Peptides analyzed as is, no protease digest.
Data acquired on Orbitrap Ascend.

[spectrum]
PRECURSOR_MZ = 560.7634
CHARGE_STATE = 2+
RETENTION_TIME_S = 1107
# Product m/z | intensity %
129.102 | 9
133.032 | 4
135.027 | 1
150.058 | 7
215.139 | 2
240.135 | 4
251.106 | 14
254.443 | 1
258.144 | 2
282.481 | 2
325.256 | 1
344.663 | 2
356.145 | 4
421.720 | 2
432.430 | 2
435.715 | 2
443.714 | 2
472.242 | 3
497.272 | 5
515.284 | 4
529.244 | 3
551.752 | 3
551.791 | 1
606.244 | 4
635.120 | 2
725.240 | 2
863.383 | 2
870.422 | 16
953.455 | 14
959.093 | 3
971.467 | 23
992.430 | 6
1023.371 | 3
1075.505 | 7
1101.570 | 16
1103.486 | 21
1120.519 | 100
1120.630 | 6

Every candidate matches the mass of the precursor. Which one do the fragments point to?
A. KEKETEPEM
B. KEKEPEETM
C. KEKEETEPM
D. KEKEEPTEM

Answer: B
Matches (b and y ions) = 8 for A, 10 for B, 7 for C and 8 for D.

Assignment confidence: 99%
Marked peaks:
- 150.058: y(1)
- 251.106: y(2)
- 606.244: y(5)
- 863.383: y(7)
- 992.430: y(8)
- 258.144: b(2)
- 515.284: b(4)
- 870.422: b(7)
- 435.715: b(7)^2
- 971.467: b(8)
- 240.135: b(2)-H2O
- 497.272: b(4)-H2O
- 953.455: b(8)-H2O
- 551.752: precursor-H2O^2
- 1120.519: precursor
- 356.145: EPE internal